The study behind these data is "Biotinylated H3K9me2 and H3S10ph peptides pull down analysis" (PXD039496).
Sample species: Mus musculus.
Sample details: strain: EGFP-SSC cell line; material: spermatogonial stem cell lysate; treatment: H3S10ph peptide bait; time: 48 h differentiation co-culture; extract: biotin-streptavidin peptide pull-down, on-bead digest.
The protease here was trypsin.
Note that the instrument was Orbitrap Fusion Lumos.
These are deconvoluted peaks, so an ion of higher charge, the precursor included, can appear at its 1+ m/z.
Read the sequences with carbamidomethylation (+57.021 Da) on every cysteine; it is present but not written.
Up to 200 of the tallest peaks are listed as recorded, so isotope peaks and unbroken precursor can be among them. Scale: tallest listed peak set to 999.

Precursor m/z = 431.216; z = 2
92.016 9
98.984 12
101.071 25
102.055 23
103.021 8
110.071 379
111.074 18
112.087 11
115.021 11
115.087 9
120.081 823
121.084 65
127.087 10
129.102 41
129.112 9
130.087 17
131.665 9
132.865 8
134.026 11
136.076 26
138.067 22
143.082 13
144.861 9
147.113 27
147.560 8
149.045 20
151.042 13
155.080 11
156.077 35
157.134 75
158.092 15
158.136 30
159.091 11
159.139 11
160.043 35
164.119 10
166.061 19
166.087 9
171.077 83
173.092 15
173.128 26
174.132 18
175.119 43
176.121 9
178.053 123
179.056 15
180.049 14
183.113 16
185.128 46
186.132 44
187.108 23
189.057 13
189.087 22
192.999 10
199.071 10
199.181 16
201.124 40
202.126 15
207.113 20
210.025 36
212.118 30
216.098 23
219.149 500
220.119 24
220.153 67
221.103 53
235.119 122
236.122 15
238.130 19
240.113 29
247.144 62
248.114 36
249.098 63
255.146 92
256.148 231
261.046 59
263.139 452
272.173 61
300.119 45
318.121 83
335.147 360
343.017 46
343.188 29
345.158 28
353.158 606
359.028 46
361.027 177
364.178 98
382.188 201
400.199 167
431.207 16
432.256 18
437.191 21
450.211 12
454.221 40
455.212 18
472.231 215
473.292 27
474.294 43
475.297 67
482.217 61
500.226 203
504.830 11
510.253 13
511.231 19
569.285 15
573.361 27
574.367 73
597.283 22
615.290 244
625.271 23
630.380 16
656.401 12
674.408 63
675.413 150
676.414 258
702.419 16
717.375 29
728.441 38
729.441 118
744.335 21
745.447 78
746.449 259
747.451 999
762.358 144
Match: none found
Precursor neutral mass: 860.417 Da